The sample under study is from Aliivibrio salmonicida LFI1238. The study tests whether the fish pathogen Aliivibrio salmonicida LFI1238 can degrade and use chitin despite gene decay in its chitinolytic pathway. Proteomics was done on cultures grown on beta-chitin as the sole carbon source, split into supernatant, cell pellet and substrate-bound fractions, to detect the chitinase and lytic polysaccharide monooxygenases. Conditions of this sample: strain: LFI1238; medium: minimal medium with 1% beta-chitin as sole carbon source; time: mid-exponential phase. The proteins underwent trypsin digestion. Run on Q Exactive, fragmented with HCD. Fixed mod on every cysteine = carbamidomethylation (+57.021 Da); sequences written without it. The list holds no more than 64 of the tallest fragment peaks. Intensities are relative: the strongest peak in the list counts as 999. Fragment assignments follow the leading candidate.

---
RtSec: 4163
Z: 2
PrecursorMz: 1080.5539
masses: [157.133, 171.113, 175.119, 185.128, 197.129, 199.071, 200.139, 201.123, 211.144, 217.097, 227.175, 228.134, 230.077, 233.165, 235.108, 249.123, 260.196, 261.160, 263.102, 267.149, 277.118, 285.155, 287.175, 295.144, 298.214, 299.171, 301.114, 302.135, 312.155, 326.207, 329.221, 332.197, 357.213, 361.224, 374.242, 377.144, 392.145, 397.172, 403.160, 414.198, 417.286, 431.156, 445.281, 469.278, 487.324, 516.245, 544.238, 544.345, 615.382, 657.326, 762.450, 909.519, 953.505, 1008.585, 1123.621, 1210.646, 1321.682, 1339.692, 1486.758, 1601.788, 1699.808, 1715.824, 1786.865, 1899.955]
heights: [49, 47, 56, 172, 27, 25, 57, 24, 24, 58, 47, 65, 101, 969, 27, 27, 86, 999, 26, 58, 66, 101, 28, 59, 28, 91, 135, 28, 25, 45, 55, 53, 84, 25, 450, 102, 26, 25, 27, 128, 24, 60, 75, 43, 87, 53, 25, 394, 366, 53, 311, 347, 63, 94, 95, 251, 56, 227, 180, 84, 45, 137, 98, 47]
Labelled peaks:
ion	m/z
y2+	260.196
y4+	487.324
y5+	544.345
y6+	615.382
y7+	762.450
y8+	909.519
y9+	1008.585
y10+	1123.621
y11+	1210.646
y12+	1339.692
y13+	1486.758
y14+	1601.788
y15+	1715.824
y17+	1899.955
b2+	261.160
b3+	374.242
b4+	445.281
b16+	1786.865
y3-NH3+	357.213
y12-H2O+	1321.682
b6-NH3+	657.326
a2+	233.165
a4+	417.286
internal-LA-CO	157.133
internal-GL	171.113
internal-LA	185.128
internal-LN-CO	200.139
internal-IL	227.175
internal-LN	228.134
internal-ND	230.077
internal-DF-CO	235.108
internal-FE-CO	249.123
internal-DF	263.102
internal-FF-CO	267.149
internal-FE	277.118
internal-GLN	285.155
internal-FF	295.144
internal-ILA	298.214
internal-LAN	299.171
internal-AND	301.114
internal-SDV	302.135
internal-NDF	377.144
internal-DFE	392.145
internal-LAND	414.198
Proposed sequence: FILANDFESDVFFAGLNLK
Conf.: very strong
Modifications: none
Formula: C103H150N22O29
Monoisotopic mass: 2159.0939 Da
Share of listed intensity explained: 90%
Backbone bonds with an ion: 16 of 18
Species: Aliivibrio salmonicida
Order not shown by the fragments: F1-I2, L18-K19